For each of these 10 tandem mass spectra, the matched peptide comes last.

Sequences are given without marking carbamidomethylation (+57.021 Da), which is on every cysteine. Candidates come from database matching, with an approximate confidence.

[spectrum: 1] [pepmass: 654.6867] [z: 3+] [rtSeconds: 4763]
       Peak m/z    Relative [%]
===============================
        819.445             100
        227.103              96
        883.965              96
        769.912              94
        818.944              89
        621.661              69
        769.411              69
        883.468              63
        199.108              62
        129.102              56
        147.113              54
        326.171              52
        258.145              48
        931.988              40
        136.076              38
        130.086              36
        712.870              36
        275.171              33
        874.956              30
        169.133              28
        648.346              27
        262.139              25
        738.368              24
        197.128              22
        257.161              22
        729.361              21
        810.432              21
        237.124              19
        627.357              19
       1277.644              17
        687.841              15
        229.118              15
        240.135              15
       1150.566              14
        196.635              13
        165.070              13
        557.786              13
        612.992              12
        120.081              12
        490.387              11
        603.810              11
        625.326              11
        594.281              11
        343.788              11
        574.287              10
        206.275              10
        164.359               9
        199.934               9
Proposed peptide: VPEVIENRFQFNTLQK
Chance of being right: 99%
Could also be: nothing close
Interpreted peaks:
* 120.081 = imm(F)
* 129.102 = y1-H2O
* 130.086 = y1-NH3
* 147.113 = y1
* 169.133 = a2
* 197.128 = b2
* 199.108 = internal PE-CO
* 227.103 = internal PE
* 229.118 = internal EV
* 257.161 = y2-H2O
* 258.145 = y2-NH3
* 275.171 = y2
* 326.171 = b3
* 621.661 = y15^3
* 648.346 = y10^2
* 712.870 = y11^2
* 769.411 = y12^2
* 769.912 = y12^2 13C
* 810.432 = y13-NH3^2
* 818.944 = y13^2
* 819.445 = y13^2 13C
* 874.956 = y14-NH3^2
* 883.468 = y14^2
* 883.965 = y14^2 13C
* 931.988 = y15^2

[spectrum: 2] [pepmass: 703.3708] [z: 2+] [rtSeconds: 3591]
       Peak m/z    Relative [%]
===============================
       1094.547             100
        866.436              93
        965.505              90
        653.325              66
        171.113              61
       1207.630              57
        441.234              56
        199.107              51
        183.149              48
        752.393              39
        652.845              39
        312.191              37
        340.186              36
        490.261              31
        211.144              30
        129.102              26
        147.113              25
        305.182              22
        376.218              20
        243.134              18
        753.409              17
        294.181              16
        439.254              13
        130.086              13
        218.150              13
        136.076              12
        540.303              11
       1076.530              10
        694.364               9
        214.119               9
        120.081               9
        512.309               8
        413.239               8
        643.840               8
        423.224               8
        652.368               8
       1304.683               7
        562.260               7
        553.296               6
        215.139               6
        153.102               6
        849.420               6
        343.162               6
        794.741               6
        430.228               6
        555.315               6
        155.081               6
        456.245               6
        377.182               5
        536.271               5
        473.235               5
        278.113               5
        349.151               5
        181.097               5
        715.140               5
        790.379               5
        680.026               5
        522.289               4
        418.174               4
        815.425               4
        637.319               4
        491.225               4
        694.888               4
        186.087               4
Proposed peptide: TPLEVNVYNASAK
Chance of being right: 99%
Could also be: nothing close
Interpreted peaks:
* 129.102 = y1-H2O
* 130.086 = y1-NH3
* 136.076 = imm(Y)
* 147.113 = y1
* 171.113 = a2
* 181.097 = b2-H2O
* 183.149 = internal PL-CO
* 186.087 = internal NA
* 199.107 = b2
* 211.144 = internal PL
* 214.119 = internal VN
* 215.139 = internal LE-CO
* 218.150 = y2
* 243.134 = internal LE
* 278.113 = internal YN
* 294.181 = b3-H2O
* 305.182 = y3
* 312.191 = b3
* 340.186 = internal PLE
* 343.162 = internal EVN
* 349.151 = internal YNA
* 376.218 = y4
* 377.182 = internal NVY
* 413.239 = a4
* 423.224 = b4-H2O
* 439.254 = internal PLEV
* 441.234 = b4
* 456.245 = internal LEVN
* 473.235 = y5-NH3
* 490.261 = y5
* 491.225 = internal NVYN
* 512.309 = a5
* 522.289 = b5-H2O
* 540.303 = b5
* 553.296 = internal PLEVN
* 637.319 = b6-NH3
* 643.840 = y12-H2O^2
* 652.368 = internal PLEVNV
* 652.845 = y12^2
* 653.325 = y6
* 694.364 = parent-H2O^2
* 752.393 = y7
* 753.409 = b7
* 866.436 = y8
* 965.505 = y9
* 1076.530 = y10-H2O
* 1094.547 = y10
* 1207.630 = y11
* 1304.683 = y12

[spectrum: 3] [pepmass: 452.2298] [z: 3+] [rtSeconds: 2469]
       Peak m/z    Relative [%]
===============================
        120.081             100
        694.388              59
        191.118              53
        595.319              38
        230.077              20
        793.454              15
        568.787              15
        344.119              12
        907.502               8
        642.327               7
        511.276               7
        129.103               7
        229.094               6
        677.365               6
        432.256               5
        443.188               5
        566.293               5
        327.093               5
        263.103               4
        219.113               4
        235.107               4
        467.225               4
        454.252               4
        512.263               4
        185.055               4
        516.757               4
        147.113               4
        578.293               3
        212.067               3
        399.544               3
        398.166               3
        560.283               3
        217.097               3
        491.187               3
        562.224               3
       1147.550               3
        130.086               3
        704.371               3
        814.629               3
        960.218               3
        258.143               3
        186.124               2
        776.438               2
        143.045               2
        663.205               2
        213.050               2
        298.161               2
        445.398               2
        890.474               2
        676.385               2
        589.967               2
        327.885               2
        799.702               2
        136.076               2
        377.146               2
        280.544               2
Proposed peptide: AFDNNVVYREK
Chance of being right: 99%
Could also be: nothing close
Interpreted peaks:
* 120.081 = imm(F)
* 129.103 = y1-H2O
* 130.086 = y1-NH3
* 136.076 = imm(Y)
* 147.113 = y1
* 191.118 = a2
* 219.113 = b2
* 229.094 = internal NN
* 230.077 = internal DN
* 235.107 = internal FD-CO
* 258.143 = y2-H2O
* 263.103 = internal FD
* 298.161 = y4^2
* 344.119 = internal DNN
* 377.146 = internal FDN
* 432.256 = y3
* 443.188 = internal DNNV
* 454.252 = y7^2
* 491.187 = internal FDNN
* 511.276 = y8^2
* 562.224 = b5
* 568.787 = y9^2
* 578.293 = y4-NH3
* 595.319 = y4
* 642.327 = y10^2
* 677.365 = y5-NH3
* 694.388 = y5
* 793.454 = y6
* 890.474 = y7-NH3
* 907.502 = y7

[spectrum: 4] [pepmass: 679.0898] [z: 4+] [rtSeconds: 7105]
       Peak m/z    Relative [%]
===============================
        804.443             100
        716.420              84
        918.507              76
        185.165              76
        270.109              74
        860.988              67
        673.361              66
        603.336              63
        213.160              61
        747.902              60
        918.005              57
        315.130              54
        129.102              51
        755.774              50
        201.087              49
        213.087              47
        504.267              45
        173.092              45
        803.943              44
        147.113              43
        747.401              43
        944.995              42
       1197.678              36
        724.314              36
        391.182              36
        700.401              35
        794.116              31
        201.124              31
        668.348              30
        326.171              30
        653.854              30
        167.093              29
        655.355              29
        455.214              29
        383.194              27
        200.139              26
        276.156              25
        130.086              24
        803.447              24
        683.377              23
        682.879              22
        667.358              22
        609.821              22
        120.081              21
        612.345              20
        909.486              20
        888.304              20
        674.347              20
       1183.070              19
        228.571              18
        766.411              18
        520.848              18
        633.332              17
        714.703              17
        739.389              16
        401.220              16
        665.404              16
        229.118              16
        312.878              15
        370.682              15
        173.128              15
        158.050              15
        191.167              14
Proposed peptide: IVFSGEGDQEPDLEPGDLVLVLDEK
Chance of being right: 90%
Could also be: nothing close
Interpreted peaks:
* 120.081 = imm(F)
* 129.102 = y1-H2O
* 130.086 = y1-NH3
* 147.113 = y1
* 185.165 = a2
* 213.160 = b2
* 270.109 = internal PGD
* 276.156 = y2
* 326.171 = internal PDL
* 383.194 = internal PGDL
* 391.182 = y3
* 455.214 = internal EPDL
* 504.267 = y4
* 603.336 = y5
* 633.332 = b6
* 655.355 = y12-NH3^2
* 716.420 = y6
* 1197.678 = y11

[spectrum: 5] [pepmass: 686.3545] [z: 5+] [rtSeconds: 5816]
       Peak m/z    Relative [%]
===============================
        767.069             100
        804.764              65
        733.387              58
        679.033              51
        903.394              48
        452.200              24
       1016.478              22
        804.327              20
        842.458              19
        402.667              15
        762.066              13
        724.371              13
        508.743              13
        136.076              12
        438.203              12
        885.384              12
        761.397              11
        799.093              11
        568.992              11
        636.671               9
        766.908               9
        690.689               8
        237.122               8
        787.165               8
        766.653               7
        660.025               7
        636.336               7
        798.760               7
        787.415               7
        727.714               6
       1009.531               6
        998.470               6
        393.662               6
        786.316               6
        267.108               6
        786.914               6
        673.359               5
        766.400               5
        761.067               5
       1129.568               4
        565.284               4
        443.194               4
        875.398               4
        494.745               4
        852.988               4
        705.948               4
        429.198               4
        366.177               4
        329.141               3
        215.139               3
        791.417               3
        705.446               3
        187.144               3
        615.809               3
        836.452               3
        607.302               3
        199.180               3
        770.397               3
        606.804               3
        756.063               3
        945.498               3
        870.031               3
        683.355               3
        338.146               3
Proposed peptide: EHVHGDEVILTYGASDLAERFLRAAPRNYK
Chance of being right: 90%
Could also be: nothing close
Interpreted peaks:
* 136.076 = imm(Y)
* 187.144 = internal LT-CO
* 215.139 = internal LT
* 267.108 = b2
* 329.141 = b6-H2O^2
* 338.146 = b6^2
* 366.177 = b3
* 393.662 = b7-H2O^2
* 402.667 = b7^2
* 429.198 = internal DLAE
* 443.194 = b8-H2O^2
* 452.200 = b8^2
* 508.743 = b9^2
* 565.284 = b10^2
* 568.992 = y14^3
* 606.804 = b11-H2O^2
* 607.302 = b11-H2O^2 13C
* 615.809 = b11^2
* 660.025 = y17^3
* 679.033 = y18^3
* 733.387 = y19^3
* 767.069 = y20^3
* 786.316 = b7-H2O
* 804.327 = b7
* 804.764 = y21^3
* 842.458 = y22^3
* 852.988 = y14^2
* 875.398 = a8
* 885.384 = b8-H2O
* 903.394 = b8
* 945.498 = y16-NH3^2
* 998.470 = b9-H2O
* 1009.531 = y18-NH3^2
* 1016.478 = b9
* 1129.568 = b10

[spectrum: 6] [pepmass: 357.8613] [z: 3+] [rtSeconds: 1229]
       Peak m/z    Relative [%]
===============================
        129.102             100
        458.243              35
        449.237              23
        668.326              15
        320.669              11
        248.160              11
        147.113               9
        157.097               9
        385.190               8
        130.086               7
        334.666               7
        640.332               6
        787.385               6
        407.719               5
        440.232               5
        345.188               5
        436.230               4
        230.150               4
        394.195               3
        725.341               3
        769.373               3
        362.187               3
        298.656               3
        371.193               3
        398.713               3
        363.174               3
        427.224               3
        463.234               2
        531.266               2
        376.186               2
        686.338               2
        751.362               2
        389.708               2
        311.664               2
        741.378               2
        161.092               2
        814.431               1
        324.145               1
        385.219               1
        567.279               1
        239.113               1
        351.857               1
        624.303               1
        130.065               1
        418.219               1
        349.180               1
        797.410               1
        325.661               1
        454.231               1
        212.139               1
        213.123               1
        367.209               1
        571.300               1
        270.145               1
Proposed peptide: GVTSRWHTK
Chance of being right: 99%
Could also be: nothing close
Interpreted peaks:
* 129.102 = a2
* 130.086 = y1-NH3
* 147.113 = y1
* 157.097 = b2
* 230.150 = a3
* 239.113 = internal HT
* 248.160 = y2
* 324.145 = internal WH
* 345.188 = internal TSR
* 351.857 = parent-H2O^3
* 367.209 = y3-H2O
* 385.219 = y3
* 398.713 = y6-H2O^2
* 407.719 = y6^2
* 449.237 = y7-H2O^2
* 454.231 = b8-H2O^2
* 458.243 = y7^2
* 463.234 = b8^2
* 531.266 = internal TSRW
* 567.279 = internal SRWH
* 571.300 = y4
* 797.410 = y6-NH3
* 814.431 = y6

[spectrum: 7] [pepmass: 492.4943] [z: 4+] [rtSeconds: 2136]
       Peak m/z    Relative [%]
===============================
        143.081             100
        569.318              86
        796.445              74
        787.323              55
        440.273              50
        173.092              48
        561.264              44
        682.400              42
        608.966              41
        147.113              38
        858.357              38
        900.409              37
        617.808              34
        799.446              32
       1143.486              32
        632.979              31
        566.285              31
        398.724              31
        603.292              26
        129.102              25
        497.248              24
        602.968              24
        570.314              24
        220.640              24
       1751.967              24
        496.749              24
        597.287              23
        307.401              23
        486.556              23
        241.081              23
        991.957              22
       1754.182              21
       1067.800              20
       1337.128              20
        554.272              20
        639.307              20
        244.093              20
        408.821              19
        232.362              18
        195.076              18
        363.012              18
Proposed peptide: AAEEERENIENIEHRK
Chance of being right: 90%
Could also be: nothing close
Interpreted peaks:
* 129.102 = y1-H2O
* 143.081 = b2
* 147.113 = y1
* 220.640 = y3^2
* 398.724 = y6^2
* 440.273 = y3
* 569.318 = y4
* 608.966 = y14^3
* 682.400 = y5
* 796.445 = y6

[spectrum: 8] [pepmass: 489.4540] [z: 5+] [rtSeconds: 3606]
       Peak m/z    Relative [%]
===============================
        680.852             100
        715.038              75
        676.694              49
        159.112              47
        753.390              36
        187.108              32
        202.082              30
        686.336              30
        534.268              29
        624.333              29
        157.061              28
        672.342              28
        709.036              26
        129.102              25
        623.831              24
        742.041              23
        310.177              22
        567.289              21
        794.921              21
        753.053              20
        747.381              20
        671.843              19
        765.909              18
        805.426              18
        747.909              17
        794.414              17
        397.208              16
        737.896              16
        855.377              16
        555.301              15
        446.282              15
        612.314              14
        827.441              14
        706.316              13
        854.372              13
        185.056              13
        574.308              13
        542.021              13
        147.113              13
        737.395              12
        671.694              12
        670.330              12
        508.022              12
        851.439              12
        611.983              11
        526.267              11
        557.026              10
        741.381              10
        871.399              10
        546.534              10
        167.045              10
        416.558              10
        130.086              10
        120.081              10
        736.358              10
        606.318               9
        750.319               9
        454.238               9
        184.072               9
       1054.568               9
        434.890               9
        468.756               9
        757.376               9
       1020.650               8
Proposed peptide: VSNDGRINGGLNLSRAIGDHSYK
Chance of being right: 99%
Could also be: nothing close
Interpreted peaks:
* 129.102 = y1-H2O
* 130.086 = y1-NH3
* 147.113 = y1
* 159.112 = a2
* 184.072 = internal SN-H2O
* 187.108 = b2
* 202.082 = internal SN
* 310.177 = y2
* 397.208 = y3
* 454.238 = y12^3
* 534.268 = y4
* 567.289 = y10^2
* 623.831 = y11^2
* 624.333 = y11^2 13C
* 671.843 = y12-H2O^2
* 672.342 = y12-NH3^2
* 676.694 = y19^3
* 680.852 = y12^2
* 706.316 = y6
* 715.038 = y20^3
* 737.395 = y13^2
* 737.896 = y13^2 13C
* 753.053 = y21^3
* 753.390 = y21^3 13C
* 765.909 = y14^2
* 794.414 = y15^2
* 794.921 = y15^2 13C
* 851.439 = y16^2

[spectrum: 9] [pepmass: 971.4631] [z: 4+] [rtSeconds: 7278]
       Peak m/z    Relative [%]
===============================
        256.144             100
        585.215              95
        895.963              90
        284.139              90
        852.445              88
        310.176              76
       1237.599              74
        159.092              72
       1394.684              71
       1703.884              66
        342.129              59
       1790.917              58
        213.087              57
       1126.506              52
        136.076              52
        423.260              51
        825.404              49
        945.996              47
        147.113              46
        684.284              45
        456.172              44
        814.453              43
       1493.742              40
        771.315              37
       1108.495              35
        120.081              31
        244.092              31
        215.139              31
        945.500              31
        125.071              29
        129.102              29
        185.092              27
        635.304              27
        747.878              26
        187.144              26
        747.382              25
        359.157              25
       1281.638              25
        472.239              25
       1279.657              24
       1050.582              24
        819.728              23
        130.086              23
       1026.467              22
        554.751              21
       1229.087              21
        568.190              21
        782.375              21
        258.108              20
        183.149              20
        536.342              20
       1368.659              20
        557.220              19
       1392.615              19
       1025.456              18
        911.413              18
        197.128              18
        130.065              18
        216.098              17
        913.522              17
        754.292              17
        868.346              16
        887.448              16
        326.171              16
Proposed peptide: LTEQYFENTPWPDENEVSPIVDNDHVFMILYK
Chance of being right: 99%
Could also be: nothing close
Interpreted peaks:
* 120.081 = imm(F)
* 129.102 = y1-H2O
* 130.086 = y1-NH3
* 136.076 = imm(Y)
* 147.113 = y1
* 159.092 = imm(W)
* 185.092 = internal SP
* 187.144 = a2
* 197.128 = b2-H2O
* 213.087 = internal PD
* 215.139 = b2
* 216.098 = internal NT
* 244.092 = internal EN
* 256.144 = internal PW-CO
* 258.108 = internal EQ
* 284.139 = internal PW
* 310.176 = y2
* 326.171 = b3-H2O
* 342.129 = internal PDE
* 359.157 = internal TEQ
* 423.260 = y3
* 456.172 = internal PDEN
* 472.239 = b4
* 536.342 = y4
* 585.215 = internal PDENE
* 635.304 = b5
* 684.284 = internal PDENEV
* 747.382 = y12^2
* 747.878 = y12^2 13C
* 782.375 = b6
* 814.453 = y6
* 825.404 = y21^3
* 852.445 = y14^2
* 887.448 = y15-NH3^2
* 895.963 = y15^2
* 911.413 = b7
* 913.522 = y7
* 945.500 = y16^2
* 945.996 = y16^2 13C
* 1025.456 = b8
* 1026.467 = b8 13C
* 1050.582 = y8
* 1108.495 = b9-H2O
* 1126.506 = b9
* 1229.087 = y21-NH3^2
* 1237.599 = y21^2
* 1279.657 = y10
* 1392.615 = b11-NH3
* 1394.684 = y11
* 1493.742 = y12
* 1703.884 = y14
* 1790.917 = y15

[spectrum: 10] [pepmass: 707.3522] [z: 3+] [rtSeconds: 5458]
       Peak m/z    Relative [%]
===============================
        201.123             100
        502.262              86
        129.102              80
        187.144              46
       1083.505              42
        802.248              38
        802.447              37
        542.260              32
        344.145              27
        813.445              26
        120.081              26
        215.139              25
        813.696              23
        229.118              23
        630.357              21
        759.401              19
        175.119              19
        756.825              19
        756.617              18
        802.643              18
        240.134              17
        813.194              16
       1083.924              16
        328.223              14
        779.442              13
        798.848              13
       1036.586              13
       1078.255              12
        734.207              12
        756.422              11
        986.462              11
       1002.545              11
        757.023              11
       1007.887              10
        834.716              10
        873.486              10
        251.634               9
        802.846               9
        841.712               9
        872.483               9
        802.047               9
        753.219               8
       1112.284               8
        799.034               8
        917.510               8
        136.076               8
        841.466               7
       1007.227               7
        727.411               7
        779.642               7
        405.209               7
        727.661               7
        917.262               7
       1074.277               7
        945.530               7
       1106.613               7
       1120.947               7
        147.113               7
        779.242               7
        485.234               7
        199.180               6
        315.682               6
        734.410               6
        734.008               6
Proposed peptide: TIIITCSFTPGSCSLTAYK
Chance of being right: 90%
Could also be: nothing close
Interpreted peaks:
* 120.081 = imm(F)
* 129.102 = y1-H2O
* 136.076 = imm(Y)
* 147.113 = y1
* 187.144 = a2
* 215.139 = b2
* 328.223 = b3
* 542.260 = y10^2
* 986.462 = y9
* 1083.505 = y10

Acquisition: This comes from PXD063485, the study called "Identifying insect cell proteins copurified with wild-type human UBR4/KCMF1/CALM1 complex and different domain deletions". The origin of the sample is Trichoplusia ni. The digest was prepared with trypsin. MS/MS on Orbitrap Exploris 480, fragmentation by HCD.